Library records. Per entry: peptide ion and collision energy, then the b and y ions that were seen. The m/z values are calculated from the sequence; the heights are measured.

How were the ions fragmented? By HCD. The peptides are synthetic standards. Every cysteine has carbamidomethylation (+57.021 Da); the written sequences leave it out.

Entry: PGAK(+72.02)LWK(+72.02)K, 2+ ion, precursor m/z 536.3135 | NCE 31
147.113 , 999 (y1) / 347.229 , 850 (y2) / 974.567 , 744 (y7) / 155.081 , 655 (b2) / 426.235 , 600 (b4)
539.319 , 519 (b5) / 533.308 , 481 (y3) / 725.398 , 298 (b6) / 646.392 , 296 (y4) / 226.119 , 269 (b3)
917.545 , 232 (y6) / 846.508 , 208 (y5) / 925.514 , 114 (b7) / 459.276 , 26 (y6^2) / 423.758 , 10 (y5^2)

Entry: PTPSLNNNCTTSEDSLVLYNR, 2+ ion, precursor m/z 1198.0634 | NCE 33
565.309 , 999 (y4) / 452.225 , 666 (y3) / 864.494 , 600 (y7) / 1195.595 , 498 (y10) / 1296.643 , 448 (y11)
1397.691 , 415 (y12) / 664.378 , 390 (y5) / 1557.721 , 328 (y13) / 175.119 , 287 (y1) / 289.162 , 280 (y2)
1099.013 , 274 (y19^2) / 199.108 , 255 (b2) / 1671.764 , 252 (y14) / 979.521 , 234 (y8) / 1108.563 , 201 (y9)
1899.850 , 174 (y16) / 1785.807 , 139 (y15) / 383.193 , 110 (b4) / 777.462 , 95 (y6) / 724.362 , 51 (b7)

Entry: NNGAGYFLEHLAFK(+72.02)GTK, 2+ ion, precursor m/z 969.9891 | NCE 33
305.182 , 999 (y3) / 229.093 , 866 (b2) / 973.547 , 789 (y8) / 286.115 , 726 (b3) / 1215.673 , 707 (y10)
1362.742 , 699 (y11) / 836.488 , 670 (y7) / 723.404 , 641 (y6) / 1102.589 , 579 (y9) / 505.298 , 578 (y4)
1582.826 , 536 (y13) / 652.366 , 430 (y5) / 147.113 , 428 (y1) / 248.160 , 342 (y2) / 1525.805 , 251 (y12)
763.406 , 229 (y12^2) / 791.917 , 193 (y13^2) / 827.435 , 185 (y14^2) / 855.946 , 153 (y15^2) / 681.874 , 151 (y11^2)
414.173 , 145 (b5)

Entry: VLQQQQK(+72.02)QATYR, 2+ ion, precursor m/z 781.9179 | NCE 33
1094.559 , 999 (y8) / 966.500 , 987 (y7) / 1222.617 , 899 (y9) / 838.442 , 802 (y6) / 638.326 , 752 (y5)
510.267 , 698 (y4) / 439.230 , 597 (y3) / 338.182 , 401 (y2) / 1350.676 , 400 (y10) / 341.218 , 337 (b3)
213.160 , 313 (b2) / 175.119 , 306 (y1) / 469.277 , 91 (b4) / 597.336 , 69 (b5)

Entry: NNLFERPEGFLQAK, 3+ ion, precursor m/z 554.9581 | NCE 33
661.349 , 999 (y11^2) / 587.814 , 576 (y10^2) / 229.093 , 479 (b2) / 717.891 , 352 (y12^2) / 147.113 , 332 (y1)
218.150 , 296 (y2) / 523.293 , 166 (y9^2) / 889.478 , 132 (y8) / 342.177 , 131 (b3) / 663.382 , 81 (y6)
459.293 , 68 (y4) / 346.208 , 60 (y3) / 445.243 , 41 (y8^2)

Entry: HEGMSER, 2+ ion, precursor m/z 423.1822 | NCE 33
175.119 , 999 (y1) / 455.171 , 791 (b4) / 324.130 , 236 (b3) / 304.162 , 155 (y2)

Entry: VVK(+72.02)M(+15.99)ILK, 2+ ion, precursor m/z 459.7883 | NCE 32
720.432 , 999 (y5) / 147.113 , 413 (y1) / 819.501 , 331 (y6) / 199.144 , 243 (b2) / 410.254 , 186 (y6^2)
260.197 , 173 (y2) / 520.316 , 143 (y4) / 546.296 , 114 (b4) / 373.281 , 60 (y3) / 360.720 , 55 (y5^2)
659.380 , 55 (b5) / 399.260 , 54 (b3) / 772.464 , 43 (b6)

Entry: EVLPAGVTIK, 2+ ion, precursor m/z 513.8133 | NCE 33
685.424 , 999 (y7) / 343.216 , 634 (y7^2) / 229.118 , 435 (b2) / 798.508 , 210 (y8) / 588.372 , 207 (y6)
517.334 , 173 (y5) / 361.245 , 137 (y3) / 147.113 , 73 (y1) / 260.197 , 33 (y2) / 399.758 , 28 (y8^2)
342.202 , 21 (b3) / 460.313 , 19 (y4)

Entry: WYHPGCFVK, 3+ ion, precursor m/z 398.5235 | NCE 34
707.354 , 999 (y6) / 147.113 , 651 (y1) / 610.302 , 462 (y5) / 246.181 , 256 (y2) / 354.181 , 247 (y6^2)
393.250 , 191 (y3) / 197.128 , 179 (y3^2) / 553.280 , 157 (y4) / 487.209 , 108 (b3) / 422.710 , 48 (y7^2)
641.283 , 46 (b5) / 350.150 , 42 (b2)

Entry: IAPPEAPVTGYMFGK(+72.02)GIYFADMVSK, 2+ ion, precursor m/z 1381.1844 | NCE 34
234.145 , 999 (y2) / 1043.505 , 665 (y18^2) / 797.386 , 562 (y7) / 960.450 , 539 (y8) / 1289.124 , 523 (y23^2)
464.254 , 518 (y4) / 1264.616 , 504 (b23^2) / 333.213 , 399 (y3) / 579.281 , 378 (y5) / 508.277 , 377 (b5)
147.113 , 358 (y1) / 185.128 , 328 (b2) / 650.318 , 317 (y6)

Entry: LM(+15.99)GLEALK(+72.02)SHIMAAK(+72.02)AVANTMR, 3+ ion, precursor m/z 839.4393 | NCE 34
175.119 , 999 (y1) / 1235.624 , 812 (y11) / 318.148 , 791 (b3) / 261.127 , 584 (b2) / 261.129 , 584 (y4^2)
1104.583 , 576 (y10) / 762.393 , 530 (y7) / 592.287 , 449 (y5) / 1033.546 , 397 (y9) / 962.509 , 384 (y8)
691.356 , 261 (y6) / 1572.798 , 230 (y14) / 944.512 , 178 (b8) / 743.387 , 168 (y13^2) / 1485.766 , 142 (y13)
407.207 , 133 (y3) / 521.250 , 131 (y4) / 1043.543 , 101 (y18^2) / 744.396 , 93 (b7)

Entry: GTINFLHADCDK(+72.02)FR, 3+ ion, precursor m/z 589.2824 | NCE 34
522.303 , 999 (y3) / 159.076 , 642 (b2) / 175.119 , 557 (y1) / 322.187 , 499 (y2) / 637.330 , 412 (y4)
797.361 , 154 (y5) / 456.698 , 63 (y6^2) / 272.160 , 55 (b3) / 533.272 , 46 (b5) / 261.655 , 26 (y3^2)

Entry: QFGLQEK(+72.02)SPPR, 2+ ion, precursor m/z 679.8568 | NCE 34
1083.579 , 999 (y9) / 913.474 , 697 (y7) / 785.415 , 679 (y6) / 369.224 , 609 (y3) / 456.257 , 447 (y4)
656.373 , 400 (y5) / 175.119 , 307 (y1) / 276.134 , 227 (b2) / 333.156 , 160 (b3) / 1026.558 , 123 (y8)
272.172 , 108 (y2) / 1230.648 , 68 (y10) / 446.240 , 64 (b4)